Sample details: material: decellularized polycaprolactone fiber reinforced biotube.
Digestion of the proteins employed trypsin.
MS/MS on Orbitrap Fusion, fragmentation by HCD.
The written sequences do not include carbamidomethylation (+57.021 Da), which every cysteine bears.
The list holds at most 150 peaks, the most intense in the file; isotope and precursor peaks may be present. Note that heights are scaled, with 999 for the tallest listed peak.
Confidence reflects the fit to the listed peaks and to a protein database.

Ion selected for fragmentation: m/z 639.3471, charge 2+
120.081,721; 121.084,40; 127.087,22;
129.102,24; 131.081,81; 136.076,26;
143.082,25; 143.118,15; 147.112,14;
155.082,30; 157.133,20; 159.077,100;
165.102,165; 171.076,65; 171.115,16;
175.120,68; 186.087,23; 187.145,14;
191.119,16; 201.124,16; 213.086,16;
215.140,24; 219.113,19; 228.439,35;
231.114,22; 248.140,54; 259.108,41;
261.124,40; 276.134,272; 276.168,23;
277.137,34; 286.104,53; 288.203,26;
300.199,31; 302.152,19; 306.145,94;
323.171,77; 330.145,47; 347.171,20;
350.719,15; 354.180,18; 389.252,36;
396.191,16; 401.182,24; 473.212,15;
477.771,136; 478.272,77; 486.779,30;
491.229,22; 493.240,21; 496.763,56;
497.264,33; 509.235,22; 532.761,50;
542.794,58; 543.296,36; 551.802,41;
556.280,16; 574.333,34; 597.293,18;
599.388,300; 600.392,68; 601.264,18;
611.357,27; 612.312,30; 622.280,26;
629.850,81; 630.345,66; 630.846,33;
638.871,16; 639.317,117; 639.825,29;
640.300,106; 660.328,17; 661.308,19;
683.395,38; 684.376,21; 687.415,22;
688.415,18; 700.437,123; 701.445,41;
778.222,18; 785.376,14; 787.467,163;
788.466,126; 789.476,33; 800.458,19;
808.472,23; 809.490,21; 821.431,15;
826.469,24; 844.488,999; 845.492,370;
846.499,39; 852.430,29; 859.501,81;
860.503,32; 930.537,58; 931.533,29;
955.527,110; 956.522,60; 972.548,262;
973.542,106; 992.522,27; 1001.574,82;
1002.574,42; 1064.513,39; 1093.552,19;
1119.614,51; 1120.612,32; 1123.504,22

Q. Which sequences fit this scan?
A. {"SAFQGSTPLTIR": "near certain"}

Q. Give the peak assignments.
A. 175.120 -> y(1), 288.203 -> y(2), 389.252 -> y(3), 599.388 -> y(5), 700.437 -> y(6), 350.719 -> y(6)²⁺, 787.467 -> y(7), 844.488 -> y(8), 972.548 -> y(9), 486.779 -> y(9)²⁺, 1119.614 -> y(10), 159.077 -> b(2), 306.145 -> b(3), 491.229 -> b(5), 826.469 -> y(8)-H2O, 955.527 -> y(9)-NH3, 477.771 -> y(9)-H2O²⁺, 551.802 -> y(10)-NH3²⁺, 473.212 -> b(5)-H2O, 131.081 -> a(2), 186.087 -> int. QG, 187.145 -> int. LT-CO, 191.119 -> int. AF-CO, 215.140 -> int. LT, 219.113 -> int. AF, 248.140 -> int. FQ-CO, 276.134 -> int. FQ, 347.171 -> int. AFQ, 120.081 -> immonium F, 121.084 -> immonium F+i, 277.137 -> int. FQ+i, 478.272 -> y(9)-H2O²⁺+i, 600.392 -> y(5)+i, 701.445 -> y(6)+i, 788.466 -> y(7)+i, 789.476 -> y(7)+2i, 845.492 -> y(8)+i, 846.499 -> y(8)+2i, 956.522 -> y(9)-NH3+i, 1120.612 -> y(10)+i

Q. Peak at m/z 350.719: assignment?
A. m/z 350.719 is assigned as y(6)²⁺, that is, the last 6 residues (TPLTIR), charge 2+.

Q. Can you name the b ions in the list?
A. b2, b3 and b5.

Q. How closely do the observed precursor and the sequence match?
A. Taking 639.3461 as the calculated m/z, the error equals +1.6 ppm.

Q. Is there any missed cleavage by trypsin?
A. None were missed.